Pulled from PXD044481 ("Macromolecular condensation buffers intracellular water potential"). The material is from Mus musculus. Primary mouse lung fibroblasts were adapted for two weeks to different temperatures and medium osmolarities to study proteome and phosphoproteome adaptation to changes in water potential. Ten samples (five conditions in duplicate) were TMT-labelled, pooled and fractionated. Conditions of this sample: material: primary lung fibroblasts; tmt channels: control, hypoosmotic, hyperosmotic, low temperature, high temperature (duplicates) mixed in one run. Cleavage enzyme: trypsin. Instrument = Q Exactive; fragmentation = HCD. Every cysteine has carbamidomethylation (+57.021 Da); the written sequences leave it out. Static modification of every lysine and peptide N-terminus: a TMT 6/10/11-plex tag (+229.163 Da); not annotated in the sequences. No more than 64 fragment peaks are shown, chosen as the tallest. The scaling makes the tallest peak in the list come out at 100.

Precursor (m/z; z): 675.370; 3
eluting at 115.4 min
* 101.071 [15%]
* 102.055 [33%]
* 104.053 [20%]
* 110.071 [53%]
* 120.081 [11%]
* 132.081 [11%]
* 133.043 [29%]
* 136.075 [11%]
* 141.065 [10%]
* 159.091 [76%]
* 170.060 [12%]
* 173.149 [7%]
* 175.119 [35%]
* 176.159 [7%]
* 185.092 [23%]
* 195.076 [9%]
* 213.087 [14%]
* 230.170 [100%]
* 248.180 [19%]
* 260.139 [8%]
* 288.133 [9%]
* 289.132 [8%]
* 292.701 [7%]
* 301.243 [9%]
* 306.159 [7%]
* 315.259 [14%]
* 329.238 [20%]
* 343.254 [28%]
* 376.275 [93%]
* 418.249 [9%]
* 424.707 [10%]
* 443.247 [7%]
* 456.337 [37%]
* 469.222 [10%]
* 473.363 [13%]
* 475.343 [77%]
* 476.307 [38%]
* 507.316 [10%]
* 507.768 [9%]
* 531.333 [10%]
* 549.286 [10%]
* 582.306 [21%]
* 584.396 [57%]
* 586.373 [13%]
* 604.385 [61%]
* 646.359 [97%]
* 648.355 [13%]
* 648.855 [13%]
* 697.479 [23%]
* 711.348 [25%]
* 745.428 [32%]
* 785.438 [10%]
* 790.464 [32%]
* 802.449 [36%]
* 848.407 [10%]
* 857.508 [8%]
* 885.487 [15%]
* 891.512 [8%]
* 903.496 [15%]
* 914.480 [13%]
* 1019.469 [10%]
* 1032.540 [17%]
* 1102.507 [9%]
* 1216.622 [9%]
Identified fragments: y1 376.275, y2 475.343, y3 604.385, y4 790.464, y5 891.512, b2 418.249, b3 531.333, b4 646.359, b5 745.428, b6 802.449, b7 903.496, b8 1032.540, y3-H2O 586.373, b7-H2O 885.487, b10-H2O 1216.622, internal TW-CO 260.139, internal TW 288.133, E immonium 102.055, W immonium 159.091, whole tag 230.170
Likeliest peptide: TSLDVGTETTWEVK, 99%
Mods: only the fixed ones
Molecular formula: C84[13C]8H148N18[15N]2O30
Monoisotopic mass: 2023.0879 Da
Bonds covered: 12 of 13
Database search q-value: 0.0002
Species: Mus musculus
Residues whose order the peaks leave open: T1-S2